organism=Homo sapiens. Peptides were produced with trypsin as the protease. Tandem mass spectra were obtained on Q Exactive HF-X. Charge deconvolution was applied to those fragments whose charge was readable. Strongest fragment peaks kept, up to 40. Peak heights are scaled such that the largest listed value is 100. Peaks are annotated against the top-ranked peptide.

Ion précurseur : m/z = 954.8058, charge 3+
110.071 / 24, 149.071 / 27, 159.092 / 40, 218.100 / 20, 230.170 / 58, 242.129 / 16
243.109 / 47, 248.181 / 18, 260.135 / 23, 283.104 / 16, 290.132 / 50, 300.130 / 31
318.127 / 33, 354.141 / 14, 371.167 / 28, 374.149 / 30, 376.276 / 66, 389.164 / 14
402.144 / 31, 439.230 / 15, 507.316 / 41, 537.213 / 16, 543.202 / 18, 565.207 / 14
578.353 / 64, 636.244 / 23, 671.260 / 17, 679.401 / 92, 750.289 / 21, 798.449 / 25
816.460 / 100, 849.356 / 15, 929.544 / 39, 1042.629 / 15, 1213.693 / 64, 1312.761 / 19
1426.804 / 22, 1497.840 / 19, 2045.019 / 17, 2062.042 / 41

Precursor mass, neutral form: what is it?
(m/z − 1.00728) × 3 = 2861.396 Da.

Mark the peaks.
y1 +K[+229.1629] (376.276); y2 +M (507.316); y3 +A (578.353); y4 +T (679.401); y5 +H (816.460); y6 +L (929.544); y7 +L (1042.629); y9 +GN (1213.693); y10 +V (1312.761); y11 +N (1426.804); y12 +A (1497.840); y17 (2062.042); b2 +WM (318.127); b3 +A (389.164); y5-H2O (798.449); y17-NH3 (2045.019); b5-NH3 (543.202); b6-NH3 (671.260); a2 (290.132); int(NQ) (243.109); int(GNQ) (300.130); int(AGNQ) (371.167); int(MAGN) (374.149); int(PSGC[+57.0215]) (402.144); int(PSGC[+57.0215]Y) (565.207); int(PSGC[+57.0215]YA) (636.244); Imm-H (110.071); Imm-W (159.092); whole tag (230.170)

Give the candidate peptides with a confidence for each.
WMAGNQLPSGC[+57.0215]YANVGNLLHTAMK[+229.1629]
Reliability: 0.99